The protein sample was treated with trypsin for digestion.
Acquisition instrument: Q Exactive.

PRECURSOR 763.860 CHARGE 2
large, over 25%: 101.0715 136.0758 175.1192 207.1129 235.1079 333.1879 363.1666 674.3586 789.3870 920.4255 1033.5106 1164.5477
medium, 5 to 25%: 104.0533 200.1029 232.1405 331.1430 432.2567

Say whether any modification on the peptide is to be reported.
No, there is none to report.

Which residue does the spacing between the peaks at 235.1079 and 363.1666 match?
A gap of 128.0587 fits glutamine (Q), residue mass 128.0586.

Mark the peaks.
- y(1), 175.1192
- y(2), 232.1405
- y(3), 333.1879
- y(4), 432.2567
- y(6), 674.3586
- y(7), 789.3870
- y(8), 920.4255
- y(9), 1033.5106
- y(10), 1164.5477
- b(2), 235.1079
- b(3), 363.1666
- a(2), 207.1129
- internal AQ, 200.1029
- internal AQM, 331.1430
- imm Q, 101.0715
- imm M, 104.0533
- imm Y, 136.0758

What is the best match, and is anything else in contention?
#1 YAQMIMDNQVTGR | confident

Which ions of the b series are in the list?
b2 and b3.

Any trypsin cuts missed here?
None present.